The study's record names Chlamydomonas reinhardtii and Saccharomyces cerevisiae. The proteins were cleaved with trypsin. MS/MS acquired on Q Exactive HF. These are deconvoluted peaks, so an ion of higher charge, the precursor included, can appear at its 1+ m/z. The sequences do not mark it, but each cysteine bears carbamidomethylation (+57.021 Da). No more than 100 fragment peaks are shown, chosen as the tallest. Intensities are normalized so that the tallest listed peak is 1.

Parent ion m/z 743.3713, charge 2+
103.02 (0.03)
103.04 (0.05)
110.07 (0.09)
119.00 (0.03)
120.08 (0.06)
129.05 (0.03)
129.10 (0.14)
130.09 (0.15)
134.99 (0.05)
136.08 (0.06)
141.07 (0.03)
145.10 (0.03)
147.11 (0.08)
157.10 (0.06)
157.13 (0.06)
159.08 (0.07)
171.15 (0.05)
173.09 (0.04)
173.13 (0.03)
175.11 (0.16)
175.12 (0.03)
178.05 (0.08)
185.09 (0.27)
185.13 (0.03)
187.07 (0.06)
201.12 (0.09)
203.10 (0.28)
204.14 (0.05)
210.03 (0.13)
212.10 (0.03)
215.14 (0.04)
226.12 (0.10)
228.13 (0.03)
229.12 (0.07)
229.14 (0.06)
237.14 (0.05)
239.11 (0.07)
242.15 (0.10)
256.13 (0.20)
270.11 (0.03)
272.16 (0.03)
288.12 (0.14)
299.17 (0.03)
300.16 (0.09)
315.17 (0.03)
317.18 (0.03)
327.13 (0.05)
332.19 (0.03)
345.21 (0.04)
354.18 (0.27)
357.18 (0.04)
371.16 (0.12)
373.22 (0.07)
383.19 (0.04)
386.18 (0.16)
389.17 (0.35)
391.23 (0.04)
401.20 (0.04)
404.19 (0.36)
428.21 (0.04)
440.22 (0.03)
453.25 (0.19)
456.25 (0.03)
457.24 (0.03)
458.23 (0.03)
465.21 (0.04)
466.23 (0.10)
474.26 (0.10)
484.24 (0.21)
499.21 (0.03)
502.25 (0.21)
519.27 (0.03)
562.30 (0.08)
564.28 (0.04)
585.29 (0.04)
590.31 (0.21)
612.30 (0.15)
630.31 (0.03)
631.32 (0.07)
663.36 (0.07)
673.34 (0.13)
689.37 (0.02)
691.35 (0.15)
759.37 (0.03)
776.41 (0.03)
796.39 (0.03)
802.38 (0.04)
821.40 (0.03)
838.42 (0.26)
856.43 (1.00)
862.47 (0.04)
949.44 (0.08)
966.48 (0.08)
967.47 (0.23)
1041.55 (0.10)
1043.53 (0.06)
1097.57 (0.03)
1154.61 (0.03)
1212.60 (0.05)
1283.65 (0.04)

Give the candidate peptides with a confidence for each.
1) TTADLQPQQVHTF (prob. 99%)

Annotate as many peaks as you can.
H immonium (110.07), F immonium (120.08), internal-TA-CO (145.10), internal-AD-CO (159.08), internal-TA (173.09), a(2) (175.11), b(2)-H2O (185.09), internal-AD (187.07), internal-DL-CO (201.12), b(2) (203.10), internal-QP (226.12), internal-QV (228.13), internal-DL (229.12), internal-VH (237.14), internal-HT (239.11), internal-LQ (242.15), b(3)-H2O (256.13), internal-TAD-H2O (270.11), internal-TAD (288.12), internal-ADL (300.16), internal-QPQ (354.18), internal-DLQ (357.18), b(4)-H2O (371.16), y(3)-H2O (386.18), b(4) (389.17), internal-TADL (401.20), y(3) (404.19), internal-PQQV (453.25), a(5) (474.26), b(5)-H2O (484.24), b(5) (502.25), internal-PQQVH (590.31), b(6)-H2O (612.30), b(6) (630.31), y(5) (631.32), internal-PQQVHT (691.35), y(6) (759.37), y(7)-H2O (838.42), y(7) (856.43), y(8)-H2O (966.48), y(8)-NH3 (967.47), y(9) (1097.57), y(10) (1212.60), y(11) (1283.65)

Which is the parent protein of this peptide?
Exportin-1 (CRM1, P30822, Saccharomyces cerevisiae), residues 632 to 644.

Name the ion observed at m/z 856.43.
The peak at m/z 856.43 belongs to y(7), i.e. the last 7 residues (PQQVHTF), charge 1+.

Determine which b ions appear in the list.
b2, b4, b5 and b6.

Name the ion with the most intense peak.
Ion y(7) is the peak at m/z 856.43: the last 7 residues (PQQVHTF), charge 1+.